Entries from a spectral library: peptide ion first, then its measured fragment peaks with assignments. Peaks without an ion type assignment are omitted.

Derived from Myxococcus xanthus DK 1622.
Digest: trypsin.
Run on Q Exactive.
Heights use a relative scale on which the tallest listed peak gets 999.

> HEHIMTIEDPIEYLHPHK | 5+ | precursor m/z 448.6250
366.168/999 [b6-H2O^2] 381.224/956 [y3] 235.120/703 [internal HP] 553.750/677 [b9^2] 375.173/624 [b6^2]
731.329/611 [b6-H2O] 183.149/588 [internal PI-CO] 453.235/553 [y7-H2O^2] 251.150/500 [internal HI] 223.155/405 [internal HI-CO]
517.251/405 [b4] 749.339/393 [b6] 265.118/333 [internal EY-CO] 462.241/326 [y7^2] 386.157/325 [b3-H2O]
284.172/325 [y2] 215.139/312 [internal TI] 363.214/309 [y3-H2O] 187.144/297 [internal TI-CO] 648.292/287 [b5]
404.167/272 [b3] 496.237/258 [b8^2] 500.273/228 [y4-H2O] 211.144/213 [internal PI] 243.134/211 [internal IE]
923.475/210 [y7] 422.710/206 [b7-H2O^2] 567.309/203 [y9^2] 324.649/197 [b5^2] 794.431/197 [y6]
266.161/191 [y2-H2O] 631.368/174 [y5] 431.716/171 [b7^2] 518.283/163 [y4] 378.541/160 [y9^3]
358.161/159 [internal IED] 293.113/147 [internal EY] 543.256/141 [internal EYLH] 267.109/140 [b2] 1106.493/139 [b9]
340.186/125 [internal PIE] 544.743/122 [b9-H2O^2]
P(correct): 99%